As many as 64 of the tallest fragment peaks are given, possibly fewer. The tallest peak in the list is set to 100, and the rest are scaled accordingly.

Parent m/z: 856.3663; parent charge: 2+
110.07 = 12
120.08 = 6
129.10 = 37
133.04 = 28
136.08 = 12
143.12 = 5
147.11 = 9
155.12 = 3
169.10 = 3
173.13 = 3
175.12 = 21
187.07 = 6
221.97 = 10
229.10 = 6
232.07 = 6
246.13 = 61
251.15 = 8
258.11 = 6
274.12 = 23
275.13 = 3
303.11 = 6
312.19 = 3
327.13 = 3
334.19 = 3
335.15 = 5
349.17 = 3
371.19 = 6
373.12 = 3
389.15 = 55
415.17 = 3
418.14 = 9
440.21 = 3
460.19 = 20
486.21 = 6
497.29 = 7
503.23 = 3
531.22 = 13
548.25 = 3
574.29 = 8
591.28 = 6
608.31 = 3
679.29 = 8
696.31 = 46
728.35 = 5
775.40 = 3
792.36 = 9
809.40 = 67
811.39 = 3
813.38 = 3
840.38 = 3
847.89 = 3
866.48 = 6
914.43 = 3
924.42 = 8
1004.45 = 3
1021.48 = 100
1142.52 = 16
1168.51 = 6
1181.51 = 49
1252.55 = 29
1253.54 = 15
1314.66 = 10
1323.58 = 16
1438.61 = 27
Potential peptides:
1) C(+57.02)LDAAC(+57.02)PDLPTYC(+57.02)R (confidence 99%)
Chemical formula: C70H110N20O24S3
Monoisotopic mass: 1710.7164 Da
From protein: Nicotinamide N-methyltransferase (NNMT, P40261)
Protein positions: 165-178
Protein's organism: Homo sapiens
Measured neutral mass: 1710.718 Da
Identified fragments:
1021.48: y8
809.40: y6
246.13: a2
389.15: b3
1181.51: y9
696.31: y5
1252.55: y10
133.04: a1
1438.61: y12
274.12: b2
175.12: y1
460.19: b4
1323.58: y11
531.22: b5
136.08: immonium Y
418.14: internal DAAC(+57.02)
679.29: y5-NH3
924.42: y7
371.19: internal LDAA
187.07: internal DA
258.11: internal DAA
486.21: internal C(+57.02)PDL
303.11: internal AAC(+57.02)
232.07: internal AC(+57.02)
335.15: y2
1004.45: y8-NH3
373.12: internal C(+57.02)PD
503.23: a5
312.19: internal LPT

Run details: This sample is of Homo sapiens origin. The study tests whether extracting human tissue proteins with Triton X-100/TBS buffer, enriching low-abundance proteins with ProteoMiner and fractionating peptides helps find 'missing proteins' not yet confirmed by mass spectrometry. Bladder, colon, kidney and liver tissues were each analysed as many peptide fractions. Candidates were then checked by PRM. Sample details: material: liver tissue; method: LC-MS/MS, Q Exactive HF. Peptides were fragmented with HCD.